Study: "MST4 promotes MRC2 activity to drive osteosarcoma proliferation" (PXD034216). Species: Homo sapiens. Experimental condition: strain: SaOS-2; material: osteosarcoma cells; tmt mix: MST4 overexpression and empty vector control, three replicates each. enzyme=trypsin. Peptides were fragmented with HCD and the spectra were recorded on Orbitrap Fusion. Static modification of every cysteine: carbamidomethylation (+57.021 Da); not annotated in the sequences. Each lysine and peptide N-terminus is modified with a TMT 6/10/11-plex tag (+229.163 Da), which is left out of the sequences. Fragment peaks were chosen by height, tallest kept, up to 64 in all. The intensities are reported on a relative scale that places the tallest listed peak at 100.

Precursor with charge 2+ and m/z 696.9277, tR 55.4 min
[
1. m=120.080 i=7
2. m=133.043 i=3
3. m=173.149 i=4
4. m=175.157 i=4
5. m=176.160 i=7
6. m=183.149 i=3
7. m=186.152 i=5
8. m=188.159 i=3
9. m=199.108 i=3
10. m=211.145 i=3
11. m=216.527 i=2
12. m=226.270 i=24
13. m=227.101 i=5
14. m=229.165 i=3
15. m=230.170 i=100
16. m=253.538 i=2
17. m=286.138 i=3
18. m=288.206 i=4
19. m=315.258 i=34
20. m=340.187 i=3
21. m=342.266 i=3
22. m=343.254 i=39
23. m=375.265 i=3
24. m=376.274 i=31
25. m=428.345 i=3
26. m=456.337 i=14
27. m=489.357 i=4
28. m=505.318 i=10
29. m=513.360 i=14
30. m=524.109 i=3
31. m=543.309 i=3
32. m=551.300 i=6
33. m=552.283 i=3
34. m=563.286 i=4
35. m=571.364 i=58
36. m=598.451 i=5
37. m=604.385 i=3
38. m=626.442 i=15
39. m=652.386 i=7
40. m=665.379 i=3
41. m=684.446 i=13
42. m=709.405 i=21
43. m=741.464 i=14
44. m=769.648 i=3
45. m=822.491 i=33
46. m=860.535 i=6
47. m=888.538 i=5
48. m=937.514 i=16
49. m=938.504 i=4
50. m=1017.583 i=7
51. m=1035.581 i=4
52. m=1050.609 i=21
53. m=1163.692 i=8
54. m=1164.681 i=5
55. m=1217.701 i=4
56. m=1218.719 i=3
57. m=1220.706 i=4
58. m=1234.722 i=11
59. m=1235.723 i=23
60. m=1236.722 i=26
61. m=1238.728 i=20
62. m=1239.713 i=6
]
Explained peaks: 376.274 is y1; 505.318 is y2; 652.386 is y3; 709.405 is y4; 822.491 is y5; 937.514 is y6; 1050.609 is y7; 343.254 is b1; 456.337 is b2; 571.364 is b3; 684.446 is b4; 741.464 is b5; 888.538 is b6; 1017.583 is b7; 315.258 is a1; 428.345 is a2; 286.138 is internal-DLG; 120.080 is imm(F); 230.170 is intact tag
Possible identities:
* ILDLGFEK, probability 99%
Mods: only the fixed ones | Mass error: -1.5 ppm | Matched intensity: 61%